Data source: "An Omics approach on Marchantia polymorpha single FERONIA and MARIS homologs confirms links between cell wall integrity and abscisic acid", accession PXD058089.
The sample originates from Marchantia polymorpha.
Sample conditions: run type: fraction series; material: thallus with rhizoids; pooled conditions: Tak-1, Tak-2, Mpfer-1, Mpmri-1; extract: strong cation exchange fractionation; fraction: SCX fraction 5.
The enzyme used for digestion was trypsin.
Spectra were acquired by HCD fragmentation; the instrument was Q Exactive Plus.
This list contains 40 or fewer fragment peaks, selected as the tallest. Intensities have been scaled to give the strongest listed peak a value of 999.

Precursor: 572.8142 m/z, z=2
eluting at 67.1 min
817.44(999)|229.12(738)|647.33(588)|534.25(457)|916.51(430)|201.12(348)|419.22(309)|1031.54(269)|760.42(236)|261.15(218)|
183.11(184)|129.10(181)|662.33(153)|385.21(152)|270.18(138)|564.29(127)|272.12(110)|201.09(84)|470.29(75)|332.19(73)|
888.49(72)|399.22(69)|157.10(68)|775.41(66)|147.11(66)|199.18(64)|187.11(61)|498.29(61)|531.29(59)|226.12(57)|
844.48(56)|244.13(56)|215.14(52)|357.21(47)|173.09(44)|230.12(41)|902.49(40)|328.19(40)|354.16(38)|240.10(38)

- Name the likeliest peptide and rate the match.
  LDVGLIDSANK
Est. probability: 0.99

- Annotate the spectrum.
  y1-H2O = 129.10; y1 = 147.11; internal VG = 157.10; a2 = 201.12; b2 = 229.12; y2-NH3 = 244.13; y2 = 261.15; internal VGL = 270.18; internal DVG = 272.12; b3 = 328.19; y3 = 332.19; a4 = 357.21; b4 = 385.21; internal GLID = 399.22; y4 = 419.22; a5 = 470.29; b5 = 498.29; y5 = 534.25; y6 = 647.33; y7 = 760.42; y8 = 817.44; y9 = 916.51; y10 = 1031.54

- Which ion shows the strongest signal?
  The ion at m/z 817.44 is y8, corresponding to the last 8 residues (GLIDSANK), charge 1+.

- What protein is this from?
  Germin-like protein (AXG93_1953s1230, A0A176VRY0), residues 110 to 120 (shared; other genes: 21).

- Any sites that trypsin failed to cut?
  No.